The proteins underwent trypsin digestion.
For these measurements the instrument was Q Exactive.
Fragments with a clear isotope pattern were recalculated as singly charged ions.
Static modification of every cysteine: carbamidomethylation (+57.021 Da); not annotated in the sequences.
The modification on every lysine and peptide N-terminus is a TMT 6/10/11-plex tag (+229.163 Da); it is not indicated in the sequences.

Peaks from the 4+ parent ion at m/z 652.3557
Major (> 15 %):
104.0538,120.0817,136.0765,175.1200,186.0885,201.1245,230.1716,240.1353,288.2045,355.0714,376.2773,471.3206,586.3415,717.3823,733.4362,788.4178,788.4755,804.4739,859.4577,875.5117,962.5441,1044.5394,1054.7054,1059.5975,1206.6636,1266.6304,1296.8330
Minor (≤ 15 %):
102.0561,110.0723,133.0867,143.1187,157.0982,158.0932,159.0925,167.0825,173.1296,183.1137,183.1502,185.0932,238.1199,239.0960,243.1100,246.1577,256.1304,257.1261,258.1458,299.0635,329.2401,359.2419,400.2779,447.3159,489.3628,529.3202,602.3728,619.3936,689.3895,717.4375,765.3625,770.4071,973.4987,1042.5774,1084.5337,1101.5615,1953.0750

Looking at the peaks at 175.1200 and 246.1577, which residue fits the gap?
The residue matching the gap of 71.0377 is alanine (A), residue mass 71.0371.

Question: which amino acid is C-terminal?
Arginine [R].

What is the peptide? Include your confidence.
VAEGMAANAGVTVFPSAANFLLAR
Match confidence: 99%

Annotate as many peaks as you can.
m/z 120.0817: imm F
m/z 1059.5975: y10
m/z 717.3823: b5
m/z 788.4178: b6
m/z 586.3415: b4
m/z 1044.5394: b9
m/z 859.4577: b7
m/z 175.1200: y1
m/z 230.1716: whole tag
m/z 962.5441: y9
m/z 104.0538: imm M
m/z 186.0885: internal AN
m/z 1206.6636: y11
m/z 201.1245: internal VT
m/z 733.4362: y6
m/z 875.5117: y8
m/z 804.4739: y7
m/z 240.1353: internal GVT-H2O
m/z 173.1296: internal VT-CO
m/z 167.0825: internal PS-H2O
m/z 619.3936: y5
m/z 157.0982: internal GV
m/z 359.2419: y3
m/z 529.3202: b3
m/z 329.2401: b1
m/z 102.0561: imm E
m/z 158.0932: y1-NH3
m/z 257.1261: internal AAN
m/z 770.4071: b6-H2O
m/z 1101.5615: b10
m/z 689.3895: a5
m/z 973.4987: b8
m/z 1084.5337: b10-NH3
m/z 400.2779: b2
m/z 258.1458: internal GVT
m/z 185.0932: internal PS
m/z 183.1137: internal VT-H2O
m/z 238.1199: internal PSA-H2O
m/z 1042.5774: y10-NH3
m/z 602.3728: y5-NH3
m/z 246.1577: y2
m/z 256.1304: internal PSA
m/z 243.1100: internal NAG